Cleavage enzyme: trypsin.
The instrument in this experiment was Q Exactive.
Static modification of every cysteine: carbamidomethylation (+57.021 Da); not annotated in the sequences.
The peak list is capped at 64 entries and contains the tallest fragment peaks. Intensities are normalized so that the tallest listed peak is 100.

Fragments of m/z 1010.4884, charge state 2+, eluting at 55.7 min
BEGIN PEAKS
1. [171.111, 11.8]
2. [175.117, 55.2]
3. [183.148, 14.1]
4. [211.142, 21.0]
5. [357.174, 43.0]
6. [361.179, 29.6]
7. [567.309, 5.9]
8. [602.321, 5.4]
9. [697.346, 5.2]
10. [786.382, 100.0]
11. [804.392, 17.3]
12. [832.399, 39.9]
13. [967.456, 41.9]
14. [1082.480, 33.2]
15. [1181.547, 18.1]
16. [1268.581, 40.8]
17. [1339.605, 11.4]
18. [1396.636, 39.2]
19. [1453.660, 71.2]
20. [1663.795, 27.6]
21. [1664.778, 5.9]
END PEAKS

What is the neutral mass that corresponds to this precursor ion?
By the relation M = (m/z − 1.00728) × 2, M is 2018.962 Da.

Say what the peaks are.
[(175.117, "y1+"), (361.179, "y3+"), (602.321, "y6+"), (804.392, "y7+"), (967.456, "y8+"), (1082.480, "y9+"), (1181.547, "y10+"), (1268.581, "y11+"), (1339.605, "y12+"), (1396.636, "y13+"), (1453.660, "y14+"), (1663.795, "y16+"), (832.399, "y16++"), (171.111, "b2+"), (357.174, "b4+"), (567.309, "b6+"), (786.382, "y7-H2O+"), (183.148, "internal PL-CO"), (211.142, "internal PL")]

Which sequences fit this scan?
IGADPLGGASVDYW[Oxidation]GAIGER (strong, 90%)

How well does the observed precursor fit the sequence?
Error in ppm: -3.7 (calculated m/z 1010.4922).

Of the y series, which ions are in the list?
y1, y3, y6, y7, y8, y9, y10, y11, y12, y13, y14 and y16.

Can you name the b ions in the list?
b2, b4 and b6.